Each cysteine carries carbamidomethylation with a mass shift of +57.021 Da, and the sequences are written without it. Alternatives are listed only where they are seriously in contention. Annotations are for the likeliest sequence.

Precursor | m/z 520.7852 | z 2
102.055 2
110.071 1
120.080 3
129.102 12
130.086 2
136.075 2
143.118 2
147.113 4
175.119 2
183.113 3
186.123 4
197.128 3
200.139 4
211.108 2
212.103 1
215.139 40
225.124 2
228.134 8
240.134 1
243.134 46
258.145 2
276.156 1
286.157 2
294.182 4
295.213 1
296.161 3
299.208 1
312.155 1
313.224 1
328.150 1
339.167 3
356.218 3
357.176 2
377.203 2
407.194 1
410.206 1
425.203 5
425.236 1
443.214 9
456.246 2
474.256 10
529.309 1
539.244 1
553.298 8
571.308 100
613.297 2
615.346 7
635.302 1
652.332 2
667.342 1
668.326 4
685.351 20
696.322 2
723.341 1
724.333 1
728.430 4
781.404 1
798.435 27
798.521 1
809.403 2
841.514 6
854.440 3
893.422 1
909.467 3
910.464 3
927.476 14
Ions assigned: y1 at 147.11; y2 at 276.16; y3 at 377.20; y4 at 474.26; y5 at 571.31; y5++ at 286.16; y6 at 685.35; y7 at 798.44; y8 at 927.48; b2 at 243.13; b3 at 356.22; y1-H2O at 129.10; y1-NH3 at 130.09; y2-H2O at 258.15; y4-H2O at 456.25; y5-H2O at 553.30; y6-H2O at 667.34; y6-NH3 at 668.33; y7-NH3 at 781.40; y8-H2O at 909.47; b2-H2O at 225.12; a2 at 215.14; int. LN-CO at 200.14; int. NP at 212.10; int. LN at 228.13; int. PPT at 296.16; int. PTE at 328.15; int. ELN-H2O at 339.17; int. ELN at 357.18; int. NPPT at 410.21; int. PPTE at 425.20; imm(E) at 102.06; y8-H2O 13C at 910.46
Rank 1: IELNPPTEK (very high)
Mods: none | Formula: C46H77N11O16 | Backbone bonds with an ion: 8 of 8 | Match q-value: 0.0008 | Source protein: Cytochrome-c peroxidase (Fjoh_5007, A5F9V9) | Protein's organism: Flavobacterium johnsoniae | Specificity: one end was not made by the enzyme

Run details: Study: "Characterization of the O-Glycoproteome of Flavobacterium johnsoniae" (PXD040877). Sample: Flavobacterium johnsoniae UW101. Sample details: strain: UW101; extract: SDS-PAGE gel bands, trypsin digest. Digestion protease: trypsin. The instrument was Orbitrap Fusion Lumos.